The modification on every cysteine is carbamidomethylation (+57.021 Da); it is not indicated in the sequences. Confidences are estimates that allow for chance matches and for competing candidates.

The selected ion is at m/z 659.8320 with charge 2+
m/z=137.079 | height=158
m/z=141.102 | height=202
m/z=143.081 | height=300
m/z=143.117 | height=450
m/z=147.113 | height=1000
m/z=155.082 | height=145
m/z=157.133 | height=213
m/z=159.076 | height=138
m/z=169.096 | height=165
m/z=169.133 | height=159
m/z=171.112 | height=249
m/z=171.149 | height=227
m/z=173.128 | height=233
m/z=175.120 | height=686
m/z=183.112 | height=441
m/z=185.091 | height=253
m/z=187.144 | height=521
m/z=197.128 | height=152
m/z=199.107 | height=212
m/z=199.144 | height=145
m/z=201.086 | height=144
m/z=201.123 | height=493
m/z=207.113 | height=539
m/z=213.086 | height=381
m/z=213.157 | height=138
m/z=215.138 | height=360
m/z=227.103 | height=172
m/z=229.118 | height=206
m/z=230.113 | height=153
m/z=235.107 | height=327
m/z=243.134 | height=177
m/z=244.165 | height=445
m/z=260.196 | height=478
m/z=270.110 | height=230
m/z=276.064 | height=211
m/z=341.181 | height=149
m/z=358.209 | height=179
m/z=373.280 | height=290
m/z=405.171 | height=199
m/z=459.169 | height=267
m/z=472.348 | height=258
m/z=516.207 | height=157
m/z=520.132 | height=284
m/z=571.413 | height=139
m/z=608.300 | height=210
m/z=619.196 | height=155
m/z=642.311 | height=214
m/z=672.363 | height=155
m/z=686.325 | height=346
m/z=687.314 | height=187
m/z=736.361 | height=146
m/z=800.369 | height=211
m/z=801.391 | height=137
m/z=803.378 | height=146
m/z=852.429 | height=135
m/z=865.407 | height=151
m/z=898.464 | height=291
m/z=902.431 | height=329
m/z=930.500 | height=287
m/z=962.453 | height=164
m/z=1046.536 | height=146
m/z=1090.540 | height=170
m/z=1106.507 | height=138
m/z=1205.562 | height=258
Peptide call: LDCDEDVVLLK (almost certain)
Explained intensity: 25%
Bond coverage: 8 of 10
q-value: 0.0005
Source protein: Phosphoribosyl-AMP cyclohydrolase (hisI, Q1LIB3)
Position in protein: 77-87
Species: Cupriavidus metallidurans
Fragment ions:
m/z=137.079 | height=158 | ann=none
m/z=141.102 | height=202 | ann=none
m/z=143.081 | height=300 | ann=none
m/z=143.117 | height=450 | ann=none
m/z=147.113 | height=1000 | ann=y1
m/z=155.082 | height=145 | ann=none
m/z=157.133 | height=213 | ann=none
m/z=159.076 | height=138 | ann=none
m/z=169.096 | height=165 | ann=none
m/z=169.133 | height=159 | ann=none
m/z=171.112 | height=249 | ann=none
m/z=171.149 | height=227 | ann=none
m/z=173.128 | height=233 | ann=none
m/z=175.120 | height=686 | ann=none
m/z=183.112 | height=441 | ann=none
m/z=185.091 | height=253 | ann=none
m/z=187.144 | height=521 | ann=none
m/z=197.128 | height=152 | ann=none
m/z=199.107 | height=212 | ann=none
m/z=199.144 | height=145 | ann=none
m/z=201.086 | height=144 | ann=none
m/z=201.123 | height=493 | ann=a2
m/z=207.113 | height=539 | ann=none
m/z=213.086 | height=381 | ann=none
m/z=213.157 | height=138 | ann=none
m/z=215.138 | height=360 | ann=none
m/z=227.103 | height=172 | ann=none
m/z=229.118 | height=206 | ann=b2
m/z=230.113 | height=153 | ann=none
m/z=235.107 | height=327 | ann=none
m/z=243.134 | height=177 | ann=none
m/z=244.165 | height=445 | ann=none
m/z=260.196 | height=478 | ann=y2
m/z=270.110 | height=230 | ann=none
m/z=276.064 | height=211 | ann=none
m/z=341.181 | height=149 | ann=none
m/z=358.209 | height=179 | ann=none
m/z=373.280 | height=290 | ann=y3
m/z=405.171 | height=199 | ann=none
m/z=459.169 | height=267 | ann=int. DEDV
m/z=472.348 | height=258 | ann=y4
m/z=516.207 | height=157 | ann=none
m/z=520.132 | height=284 | ann=int. DCDE
m/z=571.413 | height=139 | ann=y5
m/z=608.300 | height=210 | ann=none
m/z=619.196 | height=155 | ann=none
m/z=642.311 | height=214 | ann=none
m/z=672.363 | height=155 | ann=none
m/z=686.325 | height=346 | ann=none
m/z=687.314 | height=187 | ann=none
m/z=736.361 | height=146 | ann=none
m/z=800.369 | height=211 | ann=none
m/z=801.391 | height=137 | ann=none
m/z=803.378 | height=146 | ann=none
m/z=852.429 | height=135 | ann=none
m/z=865.407 | height=151 | ann=none
m/z=898.464 | height=291 | ann=none
m/z=902.431 | height=329 | ann=none
m/z=930.500 | height=287 | ann=y8
m/z=962.453 | height=164 | ann=none
m/z=1046.536 | height=146 | ann=none
m/z=1090.540 | height=170 | ann=y9
m/z=1106.507 | height=138 | ann=none
m/z=1205.562 | height=258 | ann=y10

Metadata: Sample source (organism): Cupriavidus metallidurans CH34. Sample conditions: medium: Tris-buffered mineral salt medium with sodium gluconate. Proteolytic enzyme: trypsin. Instrument: Orbitrap Exploris 480; fragmentation: HCD.